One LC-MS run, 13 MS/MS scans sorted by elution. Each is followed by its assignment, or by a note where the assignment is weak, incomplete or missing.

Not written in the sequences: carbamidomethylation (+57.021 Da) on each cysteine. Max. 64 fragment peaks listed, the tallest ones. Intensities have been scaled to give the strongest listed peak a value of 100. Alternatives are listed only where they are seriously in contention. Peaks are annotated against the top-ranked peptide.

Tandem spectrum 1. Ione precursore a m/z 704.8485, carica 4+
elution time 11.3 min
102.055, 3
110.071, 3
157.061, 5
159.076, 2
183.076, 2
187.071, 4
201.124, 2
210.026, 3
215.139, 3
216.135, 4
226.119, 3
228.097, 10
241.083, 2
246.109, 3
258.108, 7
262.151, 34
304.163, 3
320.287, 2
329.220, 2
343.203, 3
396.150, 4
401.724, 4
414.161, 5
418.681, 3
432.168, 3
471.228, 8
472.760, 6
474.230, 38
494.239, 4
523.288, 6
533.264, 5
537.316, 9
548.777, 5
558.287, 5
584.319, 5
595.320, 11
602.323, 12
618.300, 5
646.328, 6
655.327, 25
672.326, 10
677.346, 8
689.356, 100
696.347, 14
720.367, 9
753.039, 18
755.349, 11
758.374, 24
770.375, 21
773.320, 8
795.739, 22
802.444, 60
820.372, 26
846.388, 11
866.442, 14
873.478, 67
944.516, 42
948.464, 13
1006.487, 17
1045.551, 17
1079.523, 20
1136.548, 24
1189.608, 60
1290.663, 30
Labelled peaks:
y2 262.15
y4 474.23
y5 602.32
y6 689.36
y7 802.44
y7++ 401.72
y8 873.48
y9 944.52
y9++ 472.76
y10 1045.55
y10++ 523.29
y12 1189.61
y13 1290.66
y23+++ 795.74
b3 246.11
b5 432.17
y5-H2O 584.32
y6-NH3 672.33
y11-NH3++ 558.29
b2-H2O 157.06
b3-H2O 228.10
b5-H2O 414.16
b15-NH3++ 755.35
int. SA 159.08
int. GE 187.07
int. IS 201.12
int. SK 216.14
int. AGE 258.11
int. ISK 329.22
int. DQAR 471.23
imm. E 102.06
Peptide call: SSAGEIDQARPGQQTTGSTAAISKPDSR
Conf.: almost certain

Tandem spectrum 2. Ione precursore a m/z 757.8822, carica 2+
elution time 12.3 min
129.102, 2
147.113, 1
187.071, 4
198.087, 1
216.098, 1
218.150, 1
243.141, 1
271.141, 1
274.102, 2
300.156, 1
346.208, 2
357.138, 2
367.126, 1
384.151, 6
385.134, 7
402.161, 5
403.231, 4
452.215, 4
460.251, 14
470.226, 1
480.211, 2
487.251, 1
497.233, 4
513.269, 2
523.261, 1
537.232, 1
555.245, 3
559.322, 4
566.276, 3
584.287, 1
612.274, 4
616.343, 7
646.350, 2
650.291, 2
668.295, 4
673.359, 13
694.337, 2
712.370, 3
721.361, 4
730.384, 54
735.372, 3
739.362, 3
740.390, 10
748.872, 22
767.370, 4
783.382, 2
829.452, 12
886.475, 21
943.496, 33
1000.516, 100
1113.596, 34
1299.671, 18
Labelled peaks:
y1 147.11
y2 218.15
y4 346.21
y5 403.23
y6 460.25
y7 559.32
y8 616.34
y9 673.36
y10 730.38
y11 829.45
y12 886.48
y13 943.50
y14 1000.52
y15 1113.60
y17 1299.67
b2 216.10
b4 402.16
y1-H2O 129.10
b2-H2O 198.09
b4-H2O 384.15
b4-NH3 385.13
b5-H2O 497.23
b6-NH3 555.25
b8-H2O 668.30
b9-H2O 767.37
parent-H2O++ 748.87
int. GE 187.07
int. GGGV 271.14
int. SGE 274.10
int. GEL 300.16
Peptide call: QSGELGGGVGGGVGGGAAK
Conf.: almost certain

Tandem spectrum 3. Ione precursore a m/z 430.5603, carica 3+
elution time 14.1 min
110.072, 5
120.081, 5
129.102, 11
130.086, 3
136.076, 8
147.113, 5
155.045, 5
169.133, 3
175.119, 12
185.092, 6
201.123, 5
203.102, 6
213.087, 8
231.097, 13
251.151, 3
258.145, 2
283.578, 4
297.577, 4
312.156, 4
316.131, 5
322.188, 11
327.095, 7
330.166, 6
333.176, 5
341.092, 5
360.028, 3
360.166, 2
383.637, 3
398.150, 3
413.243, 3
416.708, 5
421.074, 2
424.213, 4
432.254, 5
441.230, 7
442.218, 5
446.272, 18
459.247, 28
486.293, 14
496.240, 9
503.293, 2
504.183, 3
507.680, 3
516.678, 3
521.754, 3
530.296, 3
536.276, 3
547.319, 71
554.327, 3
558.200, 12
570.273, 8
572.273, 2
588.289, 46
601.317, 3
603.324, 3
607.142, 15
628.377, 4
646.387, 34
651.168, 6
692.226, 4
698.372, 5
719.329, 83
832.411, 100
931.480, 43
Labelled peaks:
y1 147.11
y3 333.18
y8 832.41
y8++ 416.71
b2 201.12
b3 330.17
b5++ 258.15
y1-H2O 129.10
y1-NH3 130.09
y10-H2O++ 536.28
b3-H2O 312.16
b4-NH3 441.23
Peptide call: TVEKGQEKGEGK
Conf.: highly likely

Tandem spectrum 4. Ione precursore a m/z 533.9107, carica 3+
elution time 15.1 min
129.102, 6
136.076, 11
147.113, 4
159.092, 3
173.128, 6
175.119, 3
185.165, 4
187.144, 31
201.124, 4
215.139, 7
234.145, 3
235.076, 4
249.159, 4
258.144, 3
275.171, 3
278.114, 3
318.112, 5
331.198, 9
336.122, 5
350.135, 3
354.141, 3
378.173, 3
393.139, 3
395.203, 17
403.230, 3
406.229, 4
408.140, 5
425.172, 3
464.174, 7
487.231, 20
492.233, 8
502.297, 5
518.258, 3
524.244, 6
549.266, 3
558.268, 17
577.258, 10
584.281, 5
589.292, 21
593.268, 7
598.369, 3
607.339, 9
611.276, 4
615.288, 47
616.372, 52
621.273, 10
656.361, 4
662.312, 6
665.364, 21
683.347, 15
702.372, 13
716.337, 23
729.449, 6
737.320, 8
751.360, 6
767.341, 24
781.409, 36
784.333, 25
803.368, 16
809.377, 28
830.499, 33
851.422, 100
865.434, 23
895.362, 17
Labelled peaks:
y1 175.12
y3 395.20
y4 558.27
y5 615.29
y6 716.34
y7 803.37
b5 524.24
b6 611.28
y3-NH3 378.17
b6-H2O 593.27
imm. Y 136.08
imm. W 159.09
Peptide call: VSEHASWSTGYYGR
Conf.: almost certain

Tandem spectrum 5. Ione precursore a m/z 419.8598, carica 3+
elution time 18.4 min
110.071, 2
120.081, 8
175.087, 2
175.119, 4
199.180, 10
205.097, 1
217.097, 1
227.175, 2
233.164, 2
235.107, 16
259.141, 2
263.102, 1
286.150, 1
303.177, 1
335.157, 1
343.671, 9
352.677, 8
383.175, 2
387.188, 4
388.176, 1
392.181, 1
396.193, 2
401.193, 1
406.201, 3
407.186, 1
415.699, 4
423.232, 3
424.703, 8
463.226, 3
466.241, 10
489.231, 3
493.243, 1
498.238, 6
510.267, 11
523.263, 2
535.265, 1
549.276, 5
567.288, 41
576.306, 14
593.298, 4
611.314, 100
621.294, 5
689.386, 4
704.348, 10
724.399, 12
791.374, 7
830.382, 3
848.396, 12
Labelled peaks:
y1 175.12
y2 303.18
y3 466.24
y4 567.29
y5 704.35
y5++ 352.68
y6 791.37
y6++ 396.19
y7 848.40
y7++ 424.70
y8++ 498.24
b2 263.10
y2-NH3 286.15
y4-H2O 549.28
y5-H2O++ 343.67
y6-H2O++ 387.19
y7-H2O 830.38
y7-H2O++ 415.70
y8-H2O++ 489.23
a2 235.11
int. FG 205.10
imm. H 110.07
imm. F 120.08
Peptide call: DFFGSHTYQR
Conf.: almost certain

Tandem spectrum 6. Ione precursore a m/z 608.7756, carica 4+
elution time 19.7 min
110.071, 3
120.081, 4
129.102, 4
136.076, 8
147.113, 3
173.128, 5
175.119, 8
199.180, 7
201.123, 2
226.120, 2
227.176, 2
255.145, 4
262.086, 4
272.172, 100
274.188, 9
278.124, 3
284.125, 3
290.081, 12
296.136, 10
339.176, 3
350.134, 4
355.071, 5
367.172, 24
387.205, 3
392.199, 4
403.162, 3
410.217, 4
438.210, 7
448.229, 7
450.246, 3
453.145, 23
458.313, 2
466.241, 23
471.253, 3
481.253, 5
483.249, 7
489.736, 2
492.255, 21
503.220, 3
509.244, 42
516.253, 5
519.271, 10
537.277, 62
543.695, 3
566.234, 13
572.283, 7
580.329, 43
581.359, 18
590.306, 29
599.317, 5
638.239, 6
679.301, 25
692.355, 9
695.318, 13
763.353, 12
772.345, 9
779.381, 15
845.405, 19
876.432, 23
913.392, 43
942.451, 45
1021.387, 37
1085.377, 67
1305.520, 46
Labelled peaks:
y1 175.12
y2 272.17
y6 772.35
b2 227.18
b3 387.21
b4 516.25
y2-NH3 255.15
y7-CH4SO 845.41
a2 199.18
imm. H 110.07
imm. Y 136.08
Peptide call: IICEYLGGAVTCDAHHM[+15.9949]TDPR
Conf.: highly likely

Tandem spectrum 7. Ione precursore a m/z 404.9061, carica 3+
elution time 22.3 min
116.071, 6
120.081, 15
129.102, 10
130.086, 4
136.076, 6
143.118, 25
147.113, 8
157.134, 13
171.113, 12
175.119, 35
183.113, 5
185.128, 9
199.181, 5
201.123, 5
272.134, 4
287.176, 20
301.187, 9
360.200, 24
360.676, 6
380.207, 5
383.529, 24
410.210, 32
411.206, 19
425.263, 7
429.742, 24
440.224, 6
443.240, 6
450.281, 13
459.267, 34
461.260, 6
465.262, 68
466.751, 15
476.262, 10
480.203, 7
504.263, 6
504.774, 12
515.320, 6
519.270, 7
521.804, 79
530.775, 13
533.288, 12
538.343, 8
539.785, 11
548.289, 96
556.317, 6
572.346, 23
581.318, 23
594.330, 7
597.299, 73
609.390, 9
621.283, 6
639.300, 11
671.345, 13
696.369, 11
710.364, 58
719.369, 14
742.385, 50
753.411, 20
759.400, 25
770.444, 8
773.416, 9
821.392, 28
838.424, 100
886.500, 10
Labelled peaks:
y1 147.11
y6 759.40
y6++ 380.21
y8++ 465.26
y9++ 521.80
b2 171.11
y1-H2O 129.10
y1-NH3 130.09
y6-NH3 742.39
a2 143.12
imm. F 120.08
imm. Y 136.08
Peptide call: LGLGLKFYSSK
Conf.: highly likely

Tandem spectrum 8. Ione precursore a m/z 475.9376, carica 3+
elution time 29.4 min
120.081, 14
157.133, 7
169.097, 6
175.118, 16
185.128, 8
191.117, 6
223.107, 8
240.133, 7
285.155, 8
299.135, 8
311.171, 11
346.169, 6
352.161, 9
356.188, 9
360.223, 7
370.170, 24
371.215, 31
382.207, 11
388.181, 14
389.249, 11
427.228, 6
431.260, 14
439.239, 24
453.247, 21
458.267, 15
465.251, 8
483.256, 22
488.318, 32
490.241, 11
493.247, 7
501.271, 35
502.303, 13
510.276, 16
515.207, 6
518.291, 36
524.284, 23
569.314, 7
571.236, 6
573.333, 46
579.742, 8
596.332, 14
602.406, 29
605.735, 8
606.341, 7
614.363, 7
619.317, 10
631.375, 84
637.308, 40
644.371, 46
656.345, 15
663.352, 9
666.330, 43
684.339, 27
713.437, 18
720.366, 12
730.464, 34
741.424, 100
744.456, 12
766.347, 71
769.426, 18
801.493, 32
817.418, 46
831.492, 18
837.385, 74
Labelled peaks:
y4 360.22
y5 431.26
y7 573.33
y8 644.37
y9 741.42
y9++ 371.22
b5 388.18
b4-H2O 299.14
b5-H2O 370.17
b6-H2O 483.26
int. APA 240.13
int. AAAA 285.16
int. APAA 311.17
int. PAAAA 382.21
int. PAAAAA 453.25
Peptide call: SAASAILAPAAAAAAAK
Conf.: almost certain

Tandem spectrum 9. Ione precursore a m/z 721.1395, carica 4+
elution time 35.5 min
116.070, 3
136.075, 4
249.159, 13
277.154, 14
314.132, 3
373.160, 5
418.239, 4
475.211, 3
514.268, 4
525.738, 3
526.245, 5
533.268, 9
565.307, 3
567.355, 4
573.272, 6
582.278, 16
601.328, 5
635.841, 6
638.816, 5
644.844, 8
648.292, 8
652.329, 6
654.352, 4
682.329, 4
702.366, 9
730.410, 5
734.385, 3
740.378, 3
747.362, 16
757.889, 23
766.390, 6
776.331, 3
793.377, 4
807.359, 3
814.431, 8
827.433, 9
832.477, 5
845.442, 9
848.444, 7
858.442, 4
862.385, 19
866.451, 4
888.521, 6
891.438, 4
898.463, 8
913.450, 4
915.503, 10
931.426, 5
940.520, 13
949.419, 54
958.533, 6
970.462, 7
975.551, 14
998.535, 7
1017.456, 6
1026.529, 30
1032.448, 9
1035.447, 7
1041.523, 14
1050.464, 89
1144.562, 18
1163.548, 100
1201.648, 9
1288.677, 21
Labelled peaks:
y1 116.07
y25+++ 848.44
b8 888.52
b9 975.55
b11 1201.65
b11++ 601.33
b12 1288.68
b12++ 644.84
b14++ 757.89
b15++ 814.43
b9-NH3 958.53
b12-H2O++ 635.84
Peptide call: KLPVHALESPESPELPAGFKPAASAQIP
Conf.: highly likely

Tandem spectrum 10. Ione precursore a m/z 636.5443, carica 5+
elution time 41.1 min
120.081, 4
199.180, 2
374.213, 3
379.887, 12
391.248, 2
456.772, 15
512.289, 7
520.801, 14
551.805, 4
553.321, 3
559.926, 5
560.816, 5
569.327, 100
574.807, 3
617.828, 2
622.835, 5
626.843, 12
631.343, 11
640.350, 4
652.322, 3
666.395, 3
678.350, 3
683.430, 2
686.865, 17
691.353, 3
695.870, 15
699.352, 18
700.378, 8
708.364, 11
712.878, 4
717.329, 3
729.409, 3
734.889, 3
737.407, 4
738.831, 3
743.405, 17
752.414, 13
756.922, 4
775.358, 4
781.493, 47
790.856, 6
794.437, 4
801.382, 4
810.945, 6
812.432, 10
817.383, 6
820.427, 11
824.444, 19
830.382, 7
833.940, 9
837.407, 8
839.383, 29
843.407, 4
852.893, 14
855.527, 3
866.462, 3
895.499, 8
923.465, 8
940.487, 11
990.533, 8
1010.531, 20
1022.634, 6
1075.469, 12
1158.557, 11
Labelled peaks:
y6 683.43
y8++ 456.77
y9++ 520.80
y10++ 569.33
y10+++ 379.89
y11++ 626.84
y12++ 700.38
y13++ 756.92
b12++ 695.87
b13++ 752.41
b14++ 833.94
y5-NH3 553.32
y6-NH3 666.40
y8-NH3 895.50
y9-NH3++ 512.29
y10-NH3++ 560.82
y11-H2O++ 617.83
b11-H2O++ 622.84
b12-H2O++ 686.87
b13-H2O++ 743.41
imm. F 120.08
Peptide call: ELLEDKNLAVHQLYIFDPQTQLAARPR
Conf.: highly likely

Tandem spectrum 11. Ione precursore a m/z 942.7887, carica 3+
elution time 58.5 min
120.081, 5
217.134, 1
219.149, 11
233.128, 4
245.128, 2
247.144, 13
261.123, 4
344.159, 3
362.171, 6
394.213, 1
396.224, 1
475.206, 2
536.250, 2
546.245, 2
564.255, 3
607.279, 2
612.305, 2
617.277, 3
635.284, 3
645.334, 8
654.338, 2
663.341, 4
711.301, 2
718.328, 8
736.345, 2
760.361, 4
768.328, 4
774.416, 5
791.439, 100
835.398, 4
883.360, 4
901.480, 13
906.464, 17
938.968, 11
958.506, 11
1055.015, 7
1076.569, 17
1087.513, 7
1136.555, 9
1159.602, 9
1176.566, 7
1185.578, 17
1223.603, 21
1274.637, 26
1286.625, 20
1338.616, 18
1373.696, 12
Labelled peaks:
y6 791.44
y6++ 396.22
y7 906.46
y9 1076.57
y10 1223.60
y10++ 612.31
y11 1338.62
b2 247.14
b3 394.21
y6-NH3 774.42
y10-CH4SO 1159.60
y11-CH4SO 1274.64
y12-CH4SO 1373.70
a2 219.15
int. FP-CO 217.13
int. PY-CO 233.13
int. FP 245.13
int. PY 261.12
int. PYT-H2O 344.16
int. PYT 362.17
int. PYTMAA 635.28
int. PYRID 645.33
imm. F 120.08
Peptide call: VFFPYTMAATM[+15.9949]LVDM[+15.9949]GIDPYRIDK
Conf.: about even
Other contenders: VFFPYTM[+15.9949]AATMLVDM[+15.9949]GIDPYRIDK [about even]

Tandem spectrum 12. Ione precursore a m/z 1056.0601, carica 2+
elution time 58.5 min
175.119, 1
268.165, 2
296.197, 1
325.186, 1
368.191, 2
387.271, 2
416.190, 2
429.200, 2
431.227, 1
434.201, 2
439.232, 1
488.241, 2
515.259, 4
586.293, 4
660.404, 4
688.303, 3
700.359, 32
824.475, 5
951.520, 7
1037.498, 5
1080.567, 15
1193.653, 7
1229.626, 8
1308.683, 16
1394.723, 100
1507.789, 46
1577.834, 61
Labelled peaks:
y1 175.12
y3 387.27
y6 660.40
y8 951.52
y9 1080.57
y10 1193.65
y12 1394.72
b5 434.20
b5-H2O 416.19
b6-H2O 515.26
b7-H2O 586.29
Peptide call: FGTAGVAISNLEQYTTAVLR
Conf.: highly likely

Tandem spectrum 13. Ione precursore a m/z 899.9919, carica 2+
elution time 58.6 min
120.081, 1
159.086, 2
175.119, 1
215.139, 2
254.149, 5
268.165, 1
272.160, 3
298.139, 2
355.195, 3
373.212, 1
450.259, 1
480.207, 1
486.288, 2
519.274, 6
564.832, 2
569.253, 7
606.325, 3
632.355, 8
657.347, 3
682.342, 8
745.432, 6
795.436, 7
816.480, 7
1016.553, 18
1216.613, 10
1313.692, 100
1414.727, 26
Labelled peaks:
y5 519.27
y6 632.36
y7 745.43
y8 816.48
y10 1016.55
y13 1313.69
y13++ 657.35
y14 1414.73
b3 272.16
b5 486.29
b3-H2O 254.15
int. LT 215.14
int. PAE 298.14
int. PAEAEA 569.25
Peptide call: ASILTPAEAEAIISGLDK
Conf.: highly likely

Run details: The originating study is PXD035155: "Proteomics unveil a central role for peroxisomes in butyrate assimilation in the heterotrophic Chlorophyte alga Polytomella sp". The analysed material came from Polytomella sp. SAG 198.80. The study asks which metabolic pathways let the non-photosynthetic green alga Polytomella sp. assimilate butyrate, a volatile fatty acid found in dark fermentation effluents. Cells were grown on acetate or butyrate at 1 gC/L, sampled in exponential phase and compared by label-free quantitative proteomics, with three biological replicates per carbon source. Total cell proteins stacked in 12% SDS-PAGE, in-gel trypsin digestion; nanoLC-MS/MS on Ultimate 3000 RSLCnano with C18 column (80 min gradient) and Q Exactive HF; label-free MS1 quantification. Recorded for this sample: strain: SAG 198.80; material: cells; medium: HBP medium with butyrate (1 gC/L); time: exponential growth phase. Proteins were subjected to digestion with trypsin. Acquisition instrument: Q Exactive HF.